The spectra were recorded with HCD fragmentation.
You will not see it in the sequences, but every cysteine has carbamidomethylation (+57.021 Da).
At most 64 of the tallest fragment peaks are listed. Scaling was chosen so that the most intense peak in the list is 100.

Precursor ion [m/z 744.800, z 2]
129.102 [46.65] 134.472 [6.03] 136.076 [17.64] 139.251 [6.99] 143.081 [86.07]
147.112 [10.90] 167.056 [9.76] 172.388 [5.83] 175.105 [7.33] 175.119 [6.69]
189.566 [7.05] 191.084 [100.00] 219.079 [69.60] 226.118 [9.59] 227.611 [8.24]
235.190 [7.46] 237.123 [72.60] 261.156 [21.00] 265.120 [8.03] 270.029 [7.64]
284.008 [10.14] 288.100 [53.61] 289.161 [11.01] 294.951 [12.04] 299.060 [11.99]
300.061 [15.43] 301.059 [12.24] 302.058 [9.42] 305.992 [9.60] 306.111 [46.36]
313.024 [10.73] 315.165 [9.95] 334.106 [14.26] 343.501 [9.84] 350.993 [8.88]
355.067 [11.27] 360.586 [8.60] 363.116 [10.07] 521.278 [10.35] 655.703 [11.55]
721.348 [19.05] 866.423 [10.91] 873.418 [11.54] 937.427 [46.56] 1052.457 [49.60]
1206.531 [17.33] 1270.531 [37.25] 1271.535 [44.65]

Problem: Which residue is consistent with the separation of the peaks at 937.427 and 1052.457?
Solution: The peaks are 115.030 apart, matching aspartate (D) with residue mass 115.027.

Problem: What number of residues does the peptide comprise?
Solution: Its length is 13 residues.

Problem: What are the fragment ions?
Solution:
129.10 → y1-H2O+
147.11 → y1+
191.08 → a2+
219.08 → b2+
261.16 → y2+
288.10 → b3-H2O+
306.11 → b3+
334.11 → int(SMD)
521.28 → y4+
721.35 → y6+
937.43 → y8+
1052.46 → y9+
1206.53 → y11-CH4SO+
1270.53 → y11+
1271.54 → y11+ 13C

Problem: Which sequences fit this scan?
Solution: SMSMDSEEAM[Oxidation]INK
Confidence: 0.99

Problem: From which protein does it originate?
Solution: Cullin-2 (CUL2, Q13617), residues 448 to 460.

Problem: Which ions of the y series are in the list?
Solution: y1, y2, y4, y6, y8, y9 and y11.